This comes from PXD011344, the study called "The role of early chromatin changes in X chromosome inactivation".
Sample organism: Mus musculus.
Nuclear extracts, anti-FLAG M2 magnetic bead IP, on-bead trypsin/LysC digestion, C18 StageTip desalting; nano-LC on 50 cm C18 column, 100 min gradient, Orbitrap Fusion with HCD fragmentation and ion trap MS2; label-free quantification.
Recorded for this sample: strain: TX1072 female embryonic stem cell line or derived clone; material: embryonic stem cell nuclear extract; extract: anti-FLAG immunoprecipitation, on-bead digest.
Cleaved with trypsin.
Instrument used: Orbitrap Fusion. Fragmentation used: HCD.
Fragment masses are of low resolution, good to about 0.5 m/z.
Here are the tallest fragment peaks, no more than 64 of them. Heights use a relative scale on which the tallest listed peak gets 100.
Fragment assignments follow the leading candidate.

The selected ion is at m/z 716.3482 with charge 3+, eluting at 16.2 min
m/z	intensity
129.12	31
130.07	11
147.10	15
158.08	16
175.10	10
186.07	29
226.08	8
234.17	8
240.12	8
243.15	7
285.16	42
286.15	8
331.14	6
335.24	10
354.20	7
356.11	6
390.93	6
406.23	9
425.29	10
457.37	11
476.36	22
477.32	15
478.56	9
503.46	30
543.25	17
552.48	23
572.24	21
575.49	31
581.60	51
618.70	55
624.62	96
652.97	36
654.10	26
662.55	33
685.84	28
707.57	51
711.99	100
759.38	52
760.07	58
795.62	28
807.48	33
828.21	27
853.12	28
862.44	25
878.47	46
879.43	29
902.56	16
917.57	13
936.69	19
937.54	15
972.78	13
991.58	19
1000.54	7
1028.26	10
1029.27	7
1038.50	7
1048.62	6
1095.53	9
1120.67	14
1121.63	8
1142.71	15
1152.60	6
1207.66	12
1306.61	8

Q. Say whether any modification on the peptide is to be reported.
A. None to report.

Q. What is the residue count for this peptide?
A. 24 residues long.

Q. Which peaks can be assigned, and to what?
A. y1-H2O (129.12), y1 (147.10), a2 (158.08), b2 (186.07), y2 (234.17), b3 (285.16), b4 (356.11), b5-H2O (425.29), y5 (476.36), y6-NH3 (572.24), y19²⁺ (853.12), y11 (1038.50), y12 (1095.53), y13 (1152.60), y15 (1306.61)

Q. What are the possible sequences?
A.
1) NAVASVQNGPGGGTSSSSIGNASK: 0.99

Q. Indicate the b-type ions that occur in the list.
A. b2, b3 and b4.